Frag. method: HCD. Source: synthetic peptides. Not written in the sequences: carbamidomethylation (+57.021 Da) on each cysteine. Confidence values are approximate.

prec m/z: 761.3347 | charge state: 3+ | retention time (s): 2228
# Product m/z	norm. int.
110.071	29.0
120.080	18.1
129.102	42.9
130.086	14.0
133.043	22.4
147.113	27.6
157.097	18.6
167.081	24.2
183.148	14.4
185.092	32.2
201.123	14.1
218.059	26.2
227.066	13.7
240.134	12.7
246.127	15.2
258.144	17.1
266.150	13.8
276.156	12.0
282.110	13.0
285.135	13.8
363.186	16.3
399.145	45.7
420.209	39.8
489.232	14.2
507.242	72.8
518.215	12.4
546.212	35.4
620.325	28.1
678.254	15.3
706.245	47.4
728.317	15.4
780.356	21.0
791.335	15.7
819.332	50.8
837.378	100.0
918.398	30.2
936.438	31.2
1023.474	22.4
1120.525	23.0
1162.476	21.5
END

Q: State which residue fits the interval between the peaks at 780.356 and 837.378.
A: The gap comes to 57.022. The residue that fits is glycine (G), residue mass 57.021.

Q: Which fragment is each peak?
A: 110.071 [Imm-H], 120.080 [Imm-F], 129.102 [y1-H2O+], 130.086 [y1-NH3+], 133.043 [Imm-C(cam)], 147.113 [y1+], 157.097 [internal VG], 167.081 [internal PS-H2O], 185.092 [internal PS], 201.123 [internal IS], 218.059 [internal GC], 258.144 [y2-H2O+], 276.156 [y2+], 285.135 [internal HF], 363.186 [y3+], 399.145 [b3+], 420.209 [y4+], 489.232 [y5-H2O+], 507.242 [y5+], 518.215 [a4+], 546.212 [b4+], 620.325 [y6+], 706.245 [b5+], 780.356 [y7+], 791.335 [a6+], 819.332 [b6+], 837.378 [y8+], 918.398 [b7+], 936.438 [y9+], 1023.474 [y10+], 1120.525 [y11+], 1162.476 [b9+]

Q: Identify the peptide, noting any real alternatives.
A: TCHFCLVEDPSVGCISGSEK, probability 99%

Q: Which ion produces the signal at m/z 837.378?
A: What appears at m/z 837.378 is y8+, namely the last 8 residues (GCISGSEK), charge 1+.

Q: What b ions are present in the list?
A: b3, b4, b5, b6, b7 and b9.

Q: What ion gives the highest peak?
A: The identity of the m/z 837.378 peak is y8+: the last 8 residues (GCISGSEK), charge 1+.

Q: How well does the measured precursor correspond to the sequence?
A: The theoretical m/z is 761.3344, which gives an error of +0.4 ppm.